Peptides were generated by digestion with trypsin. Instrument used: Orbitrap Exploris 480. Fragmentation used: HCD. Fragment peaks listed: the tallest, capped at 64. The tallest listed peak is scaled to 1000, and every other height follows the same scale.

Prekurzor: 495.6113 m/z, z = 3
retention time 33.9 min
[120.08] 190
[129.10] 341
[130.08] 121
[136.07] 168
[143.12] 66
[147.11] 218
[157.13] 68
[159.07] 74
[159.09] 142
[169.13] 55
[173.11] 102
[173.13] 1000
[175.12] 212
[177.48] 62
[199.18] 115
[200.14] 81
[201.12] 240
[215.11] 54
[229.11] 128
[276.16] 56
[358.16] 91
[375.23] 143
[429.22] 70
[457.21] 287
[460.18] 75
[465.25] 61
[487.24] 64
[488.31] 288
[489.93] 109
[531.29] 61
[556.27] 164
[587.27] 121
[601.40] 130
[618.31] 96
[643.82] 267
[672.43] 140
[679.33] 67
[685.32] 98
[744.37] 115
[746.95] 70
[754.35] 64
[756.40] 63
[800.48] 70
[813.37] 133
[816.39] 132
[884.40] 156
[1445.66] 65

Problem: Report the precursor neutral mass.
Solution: The expression (m/z − 1.00728) × 3 evaluates to 1483.812 Da.

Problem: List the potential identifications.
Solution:
#1 RGNEVEQALLVTR (very high, 99%)

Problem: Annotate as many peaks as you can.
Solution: 175.12 is y1 | 276.16 is y2 | 375.23 is y3 | 488.31 is y4 | 601.40 is y5 | 672.43 is y6 | 800.48 is y7 | 457.21 is b4 | 229.11 is b4²⁺ | 556.27 is b5 | 685.32 is b6 | 813.37 is b7 | 884.40 is b8 | 429.22 is a4 | 489.93 is precursor-NH3³⁺ | 358.16 is internal-EVE

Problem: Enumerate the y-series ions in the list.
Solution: y1, y2, y3, y4, y5, y6 and y7.